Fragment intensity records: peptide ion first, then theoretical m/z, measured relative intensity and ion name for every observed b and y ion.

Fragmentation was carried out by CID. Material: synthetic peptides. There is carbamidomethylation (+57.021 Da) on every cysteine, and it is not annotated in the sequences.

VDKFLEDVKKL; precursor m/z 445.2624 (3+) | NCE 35
130.602 0.01 "y2++"
215.103 0.12 "b2"
244.184 1.00 "y4++"
260.197 0.10 "y2"
302.179 0.27 "b5++"
343.198 0.03 "b3"
366.219 0.07 "y6++"
388.292 0.20 "y3"
422.761 0.11 "y7++"
424.213 0.08 "b7++"
473.748 0.03 "b8++"
487.360 0.13 "y4"
490.266 0.06 "b4"
496.295 0.31 "y8++"
537.795 0.03 "b9++"
560.342 0.69 "y9++"
601.843 0.20 "b10++"
602.387 0.36 "y5"
603.350 0.11 "b5"
617.856 0.66 "y10++"
731.430 0.09 "y6"
732.393 0.15 "b6"
844.514 0.03 "y7"
847.420 0.26 "b7"
946.488 0.02 "b8"
991.582 0.04 "y8"
1074.583 0.02 "b9"

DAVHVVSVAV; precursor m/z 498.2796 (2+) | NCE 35
187.071 0.02 "b2"
189.123 0.22 "y2"
288.192 0.02 "y3"
375.224 0.10 "y4"
404.222 0.07 "b8++"
405.248 0.03 "y8++"
439.740 1.00 "b9++"
440.766 0.01 "y9++"
522.267 0.01 "b5"
621.336 0.18 "b6"
708.367 0.05 "b7"
807.436 0.37 "b8"
878.473 0.43 "b9"

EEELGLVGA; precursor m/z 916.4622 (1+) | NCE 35
388.135 0.01 "b3"
416.250 0.02 "y5"
501.219 0.02 "b4"
529.334 0.04 "y6"
558.241 0.02 "b5"
658.377 0.05 "y7"
671.325 0.26 "b6"
770.393 1.00 "b7"
827.415 0.29 "b8"